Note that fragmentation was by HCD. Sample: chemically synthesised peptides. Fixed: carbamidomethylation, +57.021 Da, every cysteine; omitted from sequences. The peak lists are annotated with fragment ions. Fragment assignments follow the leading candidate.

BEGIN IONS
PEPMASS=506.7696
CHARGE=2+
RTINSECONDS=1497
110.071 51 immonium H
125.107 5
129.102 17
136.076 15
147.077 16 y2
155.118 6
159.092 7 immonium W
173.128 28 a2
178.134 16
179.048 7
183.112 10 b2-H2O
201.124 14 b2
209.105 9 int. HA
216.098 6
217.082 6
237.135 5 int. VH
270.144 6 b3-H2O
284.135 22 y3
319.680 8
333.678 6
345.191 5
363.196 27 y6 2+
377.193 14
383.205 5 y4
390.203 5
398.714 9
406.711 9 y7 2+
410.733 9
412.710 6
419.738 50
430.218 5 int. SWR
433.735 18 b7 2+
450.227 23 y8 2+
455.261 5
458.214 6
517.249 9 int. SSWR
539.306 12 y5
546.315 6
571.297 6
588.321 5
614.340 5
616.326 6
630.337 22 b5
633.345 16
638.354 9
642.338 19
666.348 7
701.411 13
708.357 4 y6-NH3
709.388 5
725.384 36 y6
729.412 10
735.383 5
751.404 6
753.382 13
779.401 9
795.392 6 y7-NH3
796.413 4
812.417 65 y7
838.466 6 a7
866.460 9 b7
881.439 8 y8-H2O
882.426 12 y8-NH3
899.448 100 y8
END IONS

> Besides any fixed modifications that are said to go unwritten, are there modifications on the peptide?
No modification to report.

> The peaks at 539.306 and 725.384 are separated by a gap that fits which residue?
The spacing of 186.078 matches tryptophan (W), whose residue mass is 186.079.

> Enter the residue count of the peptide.
9 residues long.

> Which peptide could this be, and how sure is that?
LSSWRVHAG, very high

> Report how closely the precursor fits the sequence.
Calc. m/z 506.7698, error -0.4 ppm.

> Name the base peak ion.
The peak at m/z 899.448 is the ion y8, which here means the last 8 residues (SSWRVHAG), charge 1+.

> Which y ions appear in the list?
y2, y3, y4, y5, y6, y7 and y8.

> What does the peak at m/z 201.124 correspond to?
Ion b2 is the peak at m/z 201.124: the first 2 residues (LS), charge 1+.